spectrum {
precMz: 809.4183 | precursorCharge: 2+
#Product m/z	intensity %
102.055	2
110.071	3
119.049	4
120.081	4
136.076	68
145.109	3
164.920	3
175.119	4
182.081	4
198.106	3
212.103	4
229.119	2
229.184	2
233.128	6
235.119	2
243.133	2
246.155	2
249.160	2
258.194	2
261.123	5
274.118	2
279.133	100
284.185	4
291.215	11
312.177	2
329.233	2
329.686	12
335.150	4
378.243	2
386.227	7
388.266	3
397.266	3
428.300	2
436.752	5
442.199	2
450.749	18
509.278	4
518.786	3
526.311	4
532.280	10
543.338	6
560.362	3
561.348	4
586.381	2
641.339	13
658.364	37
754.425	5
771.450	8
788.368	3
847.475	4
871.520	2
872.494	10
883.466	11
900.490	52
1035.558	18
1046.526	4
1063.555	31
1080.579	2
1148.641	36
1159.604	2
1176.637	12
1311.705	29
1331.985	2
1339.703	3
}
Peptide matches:
- [iTRAQ4plex]-RLEDLEYLYPY 99%
Theoretical neutral mass: 1616.8208 Da; Precursor mass error: +0.8 ppm; Matched intensity: 81%; Backbone bonds with an ion: 8 of 10; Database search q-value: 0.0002; From protein: Fibronectin type III domain-containing protein 8 (Fndc8, Q9D2H8); Position in protein: 311-321; Order not shown by the fragments: R1-E3
Fragment assignments:
- y2, 279.133
- Y immonium, 136.076
- b6, 900.490
- b4, 658.364
- a8, 1148.641
- b7, 1063.555
- a9, 1311.705
- b6^2+, 450.749
- a7, 1035.558
- b4-17, 641.339
- b8, 1176.637
- b6-17, 883.466
- b7^2+, 532.280
- a6, 872.494
- b5, 771.450
- b5^2+, 386.227
- b3, 543.338
- b5-17, 754.425
- y2-18, 261.123
- b3-17, 526.311
- b7-17, 1046.526
- y1, 182.081
- b2-17, 397.266
- b9, 1339.703
- tag ion, 145.109
- int(LE), 243.133
- b8-17, 1159.604
- E immonium, 102.055
- y3, 442.199
- int(DL), 229.119

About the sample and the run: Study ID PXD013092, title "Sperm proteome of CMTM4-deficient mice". The analysed material came from Mus musculus. Recorded for this sample: material: sperm; itraq mix: Cmtm4 knockout and wild type. enzyme=trypsin. Instrument for these spectra: Q Exactive.